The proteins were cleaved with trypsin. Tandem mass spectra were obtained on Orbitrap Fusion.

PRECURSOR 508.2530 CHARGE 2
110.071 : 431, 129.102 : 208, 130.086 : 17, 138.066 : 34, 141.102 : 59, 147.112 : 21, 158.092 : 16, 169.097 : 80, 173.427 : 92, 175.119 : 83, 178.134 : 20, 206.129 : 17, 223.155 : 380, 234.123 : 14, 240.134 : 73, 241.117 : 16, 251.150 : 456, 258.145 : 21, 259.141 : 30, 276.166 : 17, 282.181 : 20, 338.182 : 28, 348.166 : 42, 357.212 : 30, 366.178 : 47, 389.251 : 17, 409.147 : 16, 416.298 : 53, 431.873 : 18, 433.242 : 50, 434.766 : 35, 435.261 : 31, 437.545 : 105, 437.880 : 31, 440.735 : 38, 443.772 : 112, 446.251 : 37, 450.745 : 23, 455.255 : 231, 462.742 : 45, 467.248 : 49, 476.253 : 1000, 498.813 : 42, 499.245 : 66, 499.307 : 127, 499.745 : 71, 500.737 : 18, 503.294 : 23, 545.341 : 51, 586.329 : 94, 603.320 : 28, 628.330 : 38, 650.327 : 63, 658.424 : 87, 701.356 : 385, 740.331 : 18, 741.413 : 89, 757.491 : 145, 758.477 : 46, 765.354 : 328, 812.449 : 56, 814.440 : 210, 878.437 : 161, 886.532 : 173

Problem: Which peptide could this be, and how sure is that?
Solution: HLDM[Oxidation]NLTR
Confidence: secure

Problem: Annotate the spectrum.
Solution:
y(1)+	175.119
y(2)+	276.166
y(3)+	389.251
y(4)+	503.294
y(5)+	650.327
y(6)+	765.354
y(7)+	878.437
b(2)+	251.150
b(3)+	366.178
b(6)+	740.331
y(1)-NH3+	158.092
y(2)-NH3+	259.141
y(5)-CH4SO+	586.329
y(6)-CH4SO+	701.356
y(7)-CH4SO+	814.440
b(3)-H2O+	348.166
a(2)+	223.155
a(3)+	338.182
p-CH4SO++	476.253
p-H2O++	499.245
immonium H	110.071
p-H2O++ isotope	499.745
Further peaks fit a co-eluting peptide: KEVIELRK [z=2] - y(1)+ 147.112, b(2)+ 258.145, b(3)+ 357.212, y(3)+ 416.298, y(4)+ 545.341, y(5)+ 658.424, y(6)+ 757.491, y(7)+ 886.532